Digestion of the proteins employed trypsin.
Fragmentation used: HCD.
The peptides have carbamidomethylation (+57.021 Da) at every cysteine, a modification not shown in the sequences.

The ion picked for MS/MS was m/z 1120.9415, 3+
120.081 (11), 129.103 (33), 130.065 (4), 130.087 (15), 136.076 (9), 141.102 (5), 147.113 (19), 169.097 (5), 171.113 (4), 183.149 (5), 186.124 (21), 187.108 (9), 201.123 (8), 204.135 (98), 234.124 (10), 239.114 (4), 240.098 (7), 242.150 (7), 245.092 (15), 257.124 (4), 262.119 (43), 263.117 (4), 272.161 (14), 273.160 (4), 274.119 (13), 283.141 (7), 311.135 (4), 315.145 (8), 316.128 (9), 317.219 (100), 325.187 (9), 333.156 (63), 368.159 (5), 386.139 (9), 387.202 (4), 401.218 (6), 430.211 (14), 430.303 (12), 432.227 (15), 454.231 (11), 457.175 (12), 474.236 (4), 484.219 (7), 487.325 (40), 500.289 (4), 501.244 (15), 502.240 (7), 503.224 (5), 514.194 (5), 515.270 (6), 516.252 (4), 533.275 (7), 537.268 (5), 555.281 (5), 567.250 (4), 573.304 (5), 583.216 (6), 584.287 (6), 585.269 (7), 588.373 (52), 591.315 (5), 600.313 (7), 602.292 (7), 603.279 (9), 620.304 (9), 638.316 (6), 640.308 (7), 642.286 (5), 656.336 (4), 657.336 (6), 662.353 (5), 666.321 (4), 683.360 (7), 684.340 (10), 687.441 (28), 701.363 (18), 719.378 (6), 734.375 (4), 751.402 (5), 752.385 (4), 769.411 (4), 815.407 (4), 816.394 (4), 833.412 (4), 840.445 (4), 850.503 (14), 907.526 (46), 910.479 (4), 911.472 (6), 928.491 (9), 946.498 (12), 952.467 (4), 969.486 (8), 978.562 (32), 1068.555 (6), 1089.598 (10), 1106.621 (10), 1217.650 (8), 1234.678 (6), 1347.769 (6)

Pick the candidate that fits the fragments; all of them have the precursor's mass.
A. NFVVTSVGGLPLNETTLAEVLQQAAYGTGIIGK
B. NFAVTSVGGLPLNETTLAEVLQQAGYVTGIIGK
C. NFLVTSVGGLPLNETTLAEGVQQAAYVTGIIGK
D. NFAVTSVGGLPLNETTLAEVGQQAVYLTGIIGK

Option B: NFAVTSVGGLPLNETTLAEVLQQAGYVTGIIGK.

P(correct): 0.99
Fragment ions: imm. F = 120.081, y1-H2O = 129.103, y1-NH3 = 130.087, imm. Y = 136.076, y1 = 147.113, internal AV = 171.113, y2-H2O = 186.124, y2-NH3 = 187.108, internal VT = 201.123, y2 = 204.135, a2 = 234.124, internal LQ = 242.150, b2-NH3 = 245.092, internal QQ = 257.124, b2 = 262.119, internal AVT = 272.161, b3-H2O = 315.145, b3-NH3 = 316.128, y3 = 317.219, internal PLN = 325.187, b3 = 333.156, y4 = 430.303, b4 = 432.227, internal PLNE = 454.231, y5 = 487.325, b5 = 533.275, internal PLNET = 555.281, y6 = 588.373, b6-H2O = 602.292, b6-NH3 = 603.279, b6 = 620.304, y7 = 687.441, b7-H2O = 701.363, b7 = 719.378, b9-H2O = 815.407, b9-NH3 = 816.394, b9 = 833.412, y8 = 850.503, y9 = 907.526, b10-H2O = 928.491, b10 = 946.498, y10 = 978.562, y11-NH3 = 1089.598, y11 = 1106.621, y12-NH3 = 1217.650, y12 = 1234.678, y13 = 1347.769